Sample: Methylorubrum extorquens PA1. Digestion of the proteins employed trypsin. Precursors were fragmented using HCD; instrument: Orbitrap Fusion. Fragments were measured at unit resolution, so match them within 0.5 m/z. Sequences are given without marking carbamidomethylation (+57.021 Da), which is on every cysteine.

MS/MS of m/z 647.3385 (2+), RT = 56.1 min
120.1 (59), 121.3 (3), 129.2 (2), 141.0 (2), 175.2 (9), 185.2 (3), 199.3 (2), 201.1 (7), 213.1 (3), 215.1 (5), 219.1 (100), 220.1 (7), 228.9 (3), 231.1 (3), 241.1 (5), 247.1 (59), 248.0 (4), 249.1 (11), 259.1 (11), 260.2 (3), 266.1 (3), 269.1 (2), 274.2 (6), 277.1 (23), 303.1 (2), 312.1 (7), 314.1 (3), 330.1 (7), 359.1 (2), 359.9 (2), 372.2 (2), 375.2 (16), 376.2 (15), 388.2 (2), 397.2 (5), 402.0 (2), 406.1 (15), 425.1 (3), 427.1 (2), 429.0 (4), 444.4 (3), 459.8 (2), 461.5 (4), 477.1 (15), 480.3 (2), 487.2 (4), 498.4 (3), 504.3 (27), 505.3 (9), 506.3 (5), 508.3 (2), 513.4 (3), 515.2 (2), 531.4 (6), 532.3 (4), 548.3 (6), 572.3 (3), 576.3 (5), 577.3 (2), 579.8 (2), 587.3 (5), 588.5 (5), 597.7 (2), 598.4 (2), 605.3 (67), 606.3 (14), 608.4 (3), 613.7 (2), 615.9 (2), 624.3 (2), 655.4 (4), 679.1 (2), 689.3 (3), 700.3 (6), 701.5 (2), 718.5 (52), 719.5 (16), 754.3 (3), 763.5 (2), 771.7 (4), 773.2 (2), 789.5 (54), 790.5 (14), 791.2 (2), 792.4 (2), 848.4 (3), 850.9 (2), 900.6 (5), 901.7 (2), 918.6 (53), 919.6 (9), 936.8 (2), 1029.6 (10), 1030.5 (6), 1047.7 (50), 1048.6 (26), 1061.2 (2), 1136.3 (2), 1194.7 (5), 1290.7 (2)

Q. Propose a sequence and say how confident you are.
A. VFEEALTETVR [99%]

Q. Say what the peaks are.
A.
immonium F 120.1
y1 175.2
a2 219.1
b2 247.1
y2 274.2
y3 375.2
b3 376.2
a4 477.1
y4 504.3
b4 505.3
a5 548.3
b5 576.3
b5 isotope 577.3
y5-H2O 587.3
y5 605.3
y5 isotope 606.3
y6 718.5
y6 isotope 719.5
y7 789.5
b7 790.5
y8-H2O 900.6
y8-H2O isotope 901.7
y8 918.6
y8 isotope 919.6
y9-H2O 1029.6
y9 1047.7
y9 isotope 1048.6
y10 1194.7